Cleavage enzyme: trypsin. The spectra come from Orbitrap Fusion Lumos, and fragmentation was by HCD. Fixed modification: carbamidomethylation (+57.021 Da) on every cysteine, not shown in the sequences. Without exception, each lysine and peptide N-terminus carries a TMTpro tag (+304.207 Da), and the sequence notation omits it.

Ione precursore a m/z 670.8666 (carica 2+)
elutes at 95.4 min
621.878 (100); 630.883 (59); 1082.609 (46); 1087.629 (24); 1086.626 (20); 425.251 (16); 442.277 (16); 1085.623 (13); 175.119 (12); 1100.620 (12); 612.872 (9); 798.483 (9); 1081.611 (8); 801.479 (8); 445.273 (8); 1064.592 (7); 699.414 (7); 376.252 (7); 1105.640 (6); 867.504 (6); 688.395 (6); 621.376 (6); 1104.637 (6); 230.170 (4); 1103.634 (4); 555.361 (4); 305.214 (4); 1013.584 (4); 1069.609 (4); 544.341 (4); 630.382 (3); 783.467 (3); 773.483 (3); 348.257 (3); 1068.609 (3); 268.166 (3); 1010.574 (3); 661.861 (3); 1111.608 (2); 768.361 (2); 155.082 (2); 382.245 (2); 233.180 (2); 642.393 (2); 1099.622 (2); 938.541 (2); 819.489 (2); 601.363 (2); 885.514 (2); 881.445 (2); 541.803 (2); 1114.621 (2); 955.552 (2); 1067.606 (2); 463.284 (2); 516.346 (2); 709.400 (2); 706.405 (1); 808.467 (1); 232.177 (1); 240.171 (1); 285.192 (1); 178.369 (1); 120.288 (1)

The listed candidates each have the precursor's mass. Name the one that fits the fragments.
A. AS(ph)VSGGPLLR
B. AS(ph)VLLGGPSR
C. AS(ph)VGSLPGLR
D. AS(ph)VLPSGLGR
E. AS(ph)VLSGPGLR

Pick C, AS(ph)VGSLPGLR.

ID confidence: 99%
Assignments: internal-PG at 155.082 | y1 at 175.119 | internal-LPG at 268.166 | tag ion at 305.214 | a1 at 348.257 | b1 at 376.252 | y4-NH3 at 425.251 | y4 at 442.277 | b2-H3PO4 at 445.273 | b3-H3PO4 at 544.341 | y5 at 555.361 | b4-H3PO4 at 601.363 | precursor-H3PO4 2+ at 621.878 | y6 at 642.393 | precursor-H2O 2+ at 661.861 | b5-H3PO4 at 688.395 | y7 at 699.414 | b5-H2O at 768.361 | y8 at 798.483 | b6-H3PO4 at 801.479 | y9-H3PO4 at 867.504 | b6-H2O at 881.445 | b8-H3PO4 at 955.552